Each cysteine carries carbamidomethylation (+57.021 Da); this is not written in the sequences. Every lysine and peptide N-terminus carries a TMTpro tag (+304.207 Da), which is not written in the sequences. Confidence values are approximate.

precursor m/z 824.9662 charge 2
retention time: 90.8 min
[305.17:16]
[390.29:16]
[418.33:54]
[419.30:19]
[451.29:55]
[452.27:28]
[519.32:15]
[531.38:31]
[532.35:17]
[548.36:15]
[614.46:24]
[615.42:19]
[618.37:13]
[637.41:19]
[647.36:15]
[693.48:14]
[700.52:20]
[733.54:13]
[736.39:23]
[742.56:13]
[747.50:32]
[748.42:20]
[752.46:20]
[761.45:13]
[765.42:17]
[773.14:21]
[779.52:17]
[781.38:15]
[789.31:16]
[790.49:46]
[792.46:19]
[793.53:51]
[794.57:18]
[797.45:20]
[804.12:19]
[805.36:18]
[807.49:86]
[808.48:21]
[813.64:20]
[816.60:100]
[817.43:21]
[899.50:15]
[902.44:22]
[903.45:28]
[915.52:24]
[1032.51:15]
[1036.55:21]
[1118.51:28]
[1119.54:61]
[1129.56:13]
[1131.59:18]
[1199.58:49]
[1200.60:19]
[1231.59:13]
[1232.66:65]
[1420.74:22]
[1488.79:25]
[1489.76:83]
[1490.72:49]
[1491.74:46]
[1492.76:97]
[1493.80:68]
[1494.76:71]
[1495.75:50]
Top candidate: LLSECQYK (firm, 99%)
Monoisotopic mass: 1647.9151 Da
Error: +1.7 ppm
Explained intensity: 16%
Bond coverage: 7 of 7
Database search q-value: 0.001
From protein: U3 small nucleolar RNA-associated protein 6 homolog (UTP6, Q9NYH9)
Location: 366-373
Organism: Homo sapiens
Annotation: y1 (451.29), y2 (614.46), y3 (742.56), y4 (902.44), y6 (1118.51), y7 (1231.59), b1 (418.33), b2 (531.38), b3 (618.37), b4 (747.50), a1 (390.29), b1 M+1 (419.30)

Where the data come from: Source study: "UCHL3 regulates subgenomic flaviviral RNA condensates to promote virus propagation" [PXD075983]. The sample was obtained from Homo sapiens. Conditions of this sample: strain: HEK293; material: streptavidin pulldown of cell lysate; extract: biotinylated proteins (BASU proximity labelling, streptavidin enrichment); mixed conditions: ZIKV sfRNA-BoxB or control RNA motif, Zika virus or mock infection. Protein cleavage by trypsin. These are CID spectra acquired on Q Exactive HF. Fragment masses are of low resolution, good to about 0.5 m/z.